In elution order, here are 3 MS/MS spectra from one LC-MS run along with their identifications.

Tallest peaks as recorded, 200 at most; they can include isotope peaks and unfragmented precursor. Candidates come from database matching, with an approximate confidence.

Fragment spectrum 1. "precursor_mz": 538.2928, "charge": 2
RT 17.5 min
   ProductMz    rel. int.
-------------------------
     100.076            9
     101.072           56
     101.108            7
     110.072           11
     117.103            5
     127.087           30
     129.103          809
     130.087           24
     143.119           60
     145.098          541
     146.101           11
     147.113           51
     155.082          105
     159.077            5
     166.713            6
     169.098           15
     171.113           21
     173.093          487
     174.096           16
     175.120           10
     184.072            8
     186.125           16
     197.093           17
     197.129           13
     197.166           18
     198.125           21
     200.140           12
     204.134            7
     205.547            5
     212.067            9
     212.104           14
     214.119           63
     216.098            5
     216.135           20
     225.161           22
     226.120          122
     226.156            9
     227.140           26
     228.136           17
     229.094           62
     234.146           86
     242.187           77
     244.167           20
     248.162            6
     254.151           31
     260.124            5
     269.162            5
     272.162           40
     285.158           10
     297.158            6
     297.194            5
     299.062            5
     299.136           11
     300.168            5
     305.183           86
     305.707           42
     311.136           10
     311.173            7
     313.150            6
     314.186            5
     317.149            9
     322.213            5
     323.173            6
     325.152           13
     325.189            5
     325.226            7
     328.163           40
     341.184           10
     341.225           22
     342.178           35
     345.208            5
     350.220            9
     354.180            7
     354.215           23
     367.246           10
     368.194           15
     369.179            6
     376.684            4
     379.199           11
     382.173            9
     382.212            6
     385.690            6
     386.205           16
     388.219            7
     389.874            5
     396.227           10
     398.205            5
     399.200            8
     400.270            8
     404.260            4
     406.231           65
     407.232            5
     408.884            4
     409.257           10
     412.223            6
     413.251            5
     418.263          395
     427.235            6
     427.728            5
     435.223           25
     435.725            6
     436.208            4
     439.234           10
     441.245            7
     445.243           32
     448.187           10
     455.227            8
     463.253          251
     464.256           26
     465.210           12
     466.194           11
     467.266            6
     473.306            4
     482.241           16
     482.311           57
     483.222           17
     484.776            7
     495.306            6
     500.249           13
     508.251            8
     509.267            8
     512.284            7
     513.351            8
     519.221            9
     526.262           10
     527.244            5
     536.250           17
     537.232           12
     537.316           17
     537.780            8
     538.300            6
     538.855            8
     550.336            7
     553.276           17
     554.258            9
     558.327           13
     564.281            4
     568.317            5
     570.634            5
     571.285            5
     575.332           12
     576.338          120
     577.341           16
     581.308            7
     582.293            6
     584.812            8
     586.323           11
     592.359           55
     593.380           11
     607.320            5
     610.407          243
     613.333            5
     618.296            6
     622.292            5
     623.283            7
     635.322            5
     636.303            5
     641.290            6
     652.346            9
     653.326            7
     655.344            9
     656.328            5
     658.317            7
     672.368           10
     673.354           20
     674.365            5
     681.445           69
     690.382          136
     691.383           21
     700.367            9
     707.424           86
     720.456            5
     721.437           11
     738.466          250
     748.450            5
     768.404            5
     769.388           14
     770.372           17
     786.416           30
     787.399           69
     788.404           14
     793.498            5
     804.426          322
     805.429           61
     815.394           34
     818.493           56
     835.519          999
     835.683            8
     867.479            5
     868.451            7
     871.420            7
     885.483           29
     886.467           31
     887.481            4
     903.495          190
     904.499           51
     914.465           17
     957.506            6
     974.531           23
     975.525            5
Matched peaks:
- imm K, 101.11
- y1-H2O, 129.10
- y1-NH3, 130.09
- int(AV-CO), 143.12
- a2, 145.10
- a2 isotope, 146.10
- y1, 147.11
- b2-H2O, 155.08
- int(GT), 159.08
- int(AV), 171.11
- b2, 173.09
- b2 isotope, 174.10
- int(VN-CO), 186.13
- int(NL-CO), 200.14
- int(VN), 214.12
- y2-H2O, 216.14
- int(NL), 228.14
- int(NN), 229.09
- y2, 234.15
- a3, 244.17
- b3-H2O, 254.15
- int(TAS), 260.12
- b3, 272.16
- int(AVN), 285.16
- y3, 305.18
- int(GTAS), 317.15
- int(VNN), 328.16
- int(NNL), 342.18
- b4-H2O, 368.19
- b4-NH3, 369.18
- b4, 386.21
- y4-H2O, 388.22
- int(AVNN), 399.20
- y4, 406.23
- y4 isotope, 407.23
- int(VNNL), 441.25
- y5-H2O, 445.24
- y5, 463.25
- y5 isotope, 464.26
- b5-H2O, 482.24
- b5-NH3, 483.22
- b5, 500.25
- y6-H2O, 558.33
- y6, 576.34
- y6 isotope, 577.34
- b6, 613.33
- b7-H2O, 652.35
- b7-NH3, 653.33
- y7-H2O, 672.37
- y7-NH3, 673.35
- y7, 690.38
- y7 isotope, 691.38
- y8-H2O, 786.42
- y8-NH3, 787.40
- y8-NH3 isotope, 788.40
- y8, 804.43
- y8 isotope, 805.43
- y9-H2O, 885.48
- y9-NH3, 886.47
- y9, 903.50
- y9 isotope, 904.50
- y10-NH3, 957.51
- y10, 974.53
Proposed peptides:
#1 TAVNNLGTASK (99%)
Calculated monoisotopic mass: 1074.5669 Da
Intensity explained: 55%

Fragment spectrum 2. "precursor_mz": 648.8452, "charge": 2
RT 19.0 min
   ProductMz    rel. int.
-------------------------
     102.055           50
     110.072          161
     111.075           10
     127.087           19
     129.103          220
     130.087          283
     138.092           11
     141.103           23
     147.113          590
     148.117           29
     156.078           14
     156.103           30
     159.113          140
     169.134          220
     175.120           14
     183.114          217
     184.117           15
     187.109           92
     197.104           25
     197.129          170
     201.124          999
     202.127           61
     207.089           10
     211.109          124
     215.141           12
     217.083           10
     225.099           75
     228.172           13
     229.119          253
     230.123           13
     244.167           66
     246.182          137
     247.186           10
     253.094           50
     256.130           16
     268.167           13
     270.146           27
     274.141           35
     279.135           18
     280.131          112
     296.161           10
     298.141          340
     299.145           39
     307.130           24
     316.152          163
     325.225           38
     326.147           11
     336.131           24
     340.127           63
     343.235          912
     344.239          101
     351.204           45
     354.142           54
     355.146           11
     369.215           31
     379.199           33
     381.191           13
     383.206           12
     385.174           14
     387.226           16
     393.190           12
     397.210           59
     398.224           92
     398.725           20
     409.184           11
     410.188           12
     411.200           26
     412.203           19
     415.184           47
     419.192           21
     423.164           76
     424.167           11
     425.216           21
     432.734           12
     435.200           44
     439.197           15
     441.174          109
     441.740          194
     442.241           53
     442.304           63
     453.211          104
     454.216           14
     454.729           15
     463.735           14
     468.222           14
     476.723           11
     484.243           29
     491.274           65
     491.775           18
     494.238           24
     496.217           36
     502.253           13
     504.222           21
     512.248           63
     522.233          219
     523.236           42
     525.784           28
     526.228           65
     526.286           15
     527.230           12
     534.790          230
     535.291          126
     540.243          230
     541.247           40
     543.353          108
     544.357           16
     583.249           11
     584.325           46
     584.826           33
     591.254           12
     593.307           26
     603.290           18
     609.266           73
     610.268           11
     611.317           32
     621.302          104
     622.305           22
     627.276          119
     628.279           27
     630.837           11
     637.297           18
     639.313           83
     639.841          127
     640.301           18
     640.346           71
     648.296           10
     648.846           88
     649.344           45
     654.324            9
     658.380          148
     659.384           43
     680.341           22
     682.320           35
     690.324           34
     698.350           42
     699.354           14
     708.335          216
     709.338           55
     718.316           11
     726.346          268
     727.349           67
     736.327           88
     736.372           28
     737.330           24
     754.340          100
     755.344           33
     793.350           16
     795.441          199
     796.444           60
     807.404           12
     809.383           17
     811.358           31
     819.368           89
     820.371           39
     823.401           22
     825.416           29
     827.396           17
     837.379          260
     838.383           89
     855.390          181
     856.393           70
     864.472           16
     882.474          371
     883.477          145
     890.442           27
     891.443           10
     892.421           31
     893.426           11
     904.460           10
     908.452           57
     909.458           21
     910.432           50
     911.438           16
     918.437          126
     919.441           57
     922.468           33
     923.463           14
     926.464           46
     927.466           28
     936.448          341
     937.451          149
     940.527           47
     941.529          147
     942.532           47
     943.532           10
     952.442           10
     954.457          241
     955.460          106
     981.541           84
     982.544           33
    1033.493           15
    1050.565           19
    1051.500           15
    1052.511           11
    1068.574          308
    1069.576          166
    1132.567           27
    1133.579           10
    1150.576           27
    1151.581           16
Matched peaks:
- a1, 102.06
- imm H, 110.07
- imm H isotope, 111.08
- y1-H2O, 129.10
- y1-NH3, 130.09
- y1, 147.11
- y1 isotope, 148.12
- int(VS-CO), 159.11
- int(VP-CO), 169.13
- int(VS), 187.11
- int(SH-CO), 197.10
- int(VP), 197.13
- a2, 201.12
- a2 isotope, 202.13
- int(SH-H2O), 207.09
- b2-H2O, 211.11
- int(DT), 217.08
- int(SH), 225.10
- y2-H2O, 228.17
- b2, 229.12
- b2 isotope, 230.12
- y2, 246.18
- y2 isotope, 247.19
- int(HD), 253.09
- int(SVS-H2O), 256.13
- int(SVS), 274.14
- b3-H2O, 298.14
- b3-H2O isotope, 299.15
- b3, 316.15
- y3-H2O, 325.23
- int(HDT-H2O), 336.13
- int(SHD), 340.13
- y3, 343.24
- y3 isotope, 344.24
- int(HDT), 354.14
- int(HDT) isotope, 355.15
- b4-H2O, 397.21
- y7^2, 398.22
- y7^2 isotope, 398.73
- int(SVSH), 411.20
- b8-H2O^2, 419.19
- y8-H2O^2, 432.73
- int(VSHD), 439.20
- int(SHDT), 441.17
- y8^2, 441.74
- y8^2 isotope, 442.24
- y4, 442.30
- int(HDTV), 453.21
- int(HDTV) isotope, 454.22
- b5-H2O, 484.24
- y9^2, 491.27
- y9^2 isotope, 491.78
- b5, 502.25
- y10-H2O^2, 525.78
- y10-H2O^2 isotope, 526.29
- y10^2, 534.79
- y10^2 isotope, 535.29
- y5, 543.35
- y5 isotope, 544.36
- y11^2, 584.33
- y11^2 isotope, 584.83
- a6, 611.32
- b6-H2O, 621.30
- b6-H2O isotope, 622.31
- b6, 639.31
- precursor-H2O^2, 639.84
- precursor-H2O^2 isotope, 640.35
- precursor^2, 648.85
- precursor^2 isotope, 649.34
- y6, 658.38
- y6 isotope, 659.38
- a7, 726.35
- a7 isotope, 727.35
- b7-H2O, 736.33
- b7-H2O isotope, 737.33
- b7, 754.34
- b7 isotope, 755.34
- y7, 795.44
- y7 isotope, 796.44
- a8, 827.40
- b8-H2O, 837.38
- b8-H2O isotope, 838.38
- b8, 855.39
- b8 isotope, 856.39
- y8, 882.47
- y8 isotope, 883.48
- a9, 926.46
- a9 isotope, 927.47
- b9-H2O, 936.45
- b9-H2O isotope, 937.45
- b9, 954.46
- b9 isotope, 955.46
- y9, 981.54
- y9 isotope, 982.54
- b10-H2O, 1033.49
- y10-H2O, 1050.57
- y10, 1068.57
- y10 isotope, 1069.58
- b11-H2O, 1132.57
- b11-H2O isotope, 1133.58
- b11, 1150.58
- b11 isotope, 1151.58
Proposed peptides:
#1 EVSVSHDTVPVK (99%)
Calculated monoisotopic mass: 1295.6721 Da
Intensity explained: 75%

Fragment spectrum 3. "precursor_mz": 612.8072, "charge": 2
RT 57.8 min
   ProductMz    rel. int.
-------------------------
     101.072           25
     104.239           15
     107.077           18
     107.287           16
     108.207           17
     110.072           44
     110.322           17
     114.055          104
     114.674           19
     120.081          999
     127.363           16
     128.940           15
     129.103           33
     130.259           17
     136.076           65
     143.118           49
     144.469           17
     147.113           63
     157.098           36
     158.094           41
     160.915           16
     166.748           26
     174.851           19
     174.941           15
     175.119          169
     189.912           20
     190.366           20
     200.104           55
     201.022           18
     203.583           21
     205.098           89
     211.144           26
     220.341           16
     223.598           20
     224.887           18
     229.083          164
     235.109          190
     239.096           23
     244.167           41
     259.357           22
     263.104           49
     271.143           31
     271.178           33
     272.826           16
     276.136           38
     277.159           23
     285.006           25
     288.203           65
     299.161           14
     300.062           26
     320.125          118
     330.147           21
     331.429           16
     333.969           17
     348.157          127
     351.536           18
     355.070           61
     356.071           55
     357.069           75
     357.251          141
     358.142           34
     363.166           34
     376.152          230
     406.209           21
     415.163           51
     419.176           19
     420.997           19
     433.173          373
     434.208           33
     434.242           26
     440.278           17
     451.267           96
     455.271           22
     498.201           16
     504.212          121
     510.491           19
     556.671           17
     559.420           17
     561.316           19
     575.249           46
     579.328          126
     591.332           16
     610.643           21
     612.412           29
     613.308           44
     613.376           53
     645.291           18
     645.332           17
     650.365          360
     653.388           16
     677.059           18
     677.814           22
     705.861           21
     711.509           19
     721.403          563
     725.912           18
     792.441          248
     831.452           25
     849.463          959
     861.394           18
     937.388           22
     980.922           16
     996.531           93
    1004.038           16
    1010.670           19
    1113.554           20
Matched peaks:
- imm Q, 101.07
- b1, 114.06
- imm F, 120.08
- imm Y, 136.08
- y1-NH3, 158.09
- y1, 175.12
- int(AQ), 200.10
- int(FG), 205.10
- b2, 229.08
- int(DF-CO), 235.11
- int(DF), 263.10
- int(AAQ), 271.14
- y2-NH3, 271.18
- int(FGA), 276.14
- y2, 288.20
- int(DFG), 320.13
- a3, 348.16
- b3-H2O, 358.14
- int(AQY), 363.17
- b3, 376.15
- b4-H2O, 415.16
- b4, 433.17
- int(AAQY), 434.21
- y3-NH3, 434.24
- y3, 451.27
- b5, 504.21
- y4-H2O, 561.32
- b6, 575.25
- y4, 579.33
- y5, 650.37
- y6, 721.40
- y7, 792.44
- y8, 849.46
- y9, 996.53
Proposed peptides:
#1 [+42.0106]-ADFGAAAQYLR (99%)
Calculated monoisotopic mass: 1223.5935 Da
Intensity explained: 76%

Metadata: The origin of the sample is Homo sapiens. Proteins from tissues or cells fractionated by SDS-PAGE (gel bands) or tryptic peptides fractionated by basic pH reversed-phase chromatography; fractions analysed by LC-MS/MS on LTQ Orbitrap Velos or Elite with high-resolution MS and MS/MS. Conditions of this sample: clinical group: histologically normal; time: adult; material: heart; extract: basic reversed-phase peptide fractionation; method: basic reversed-phase fractionation, LTQ Orbitrap Velos; fraction: 26. The experiment used HCD for fragmentation.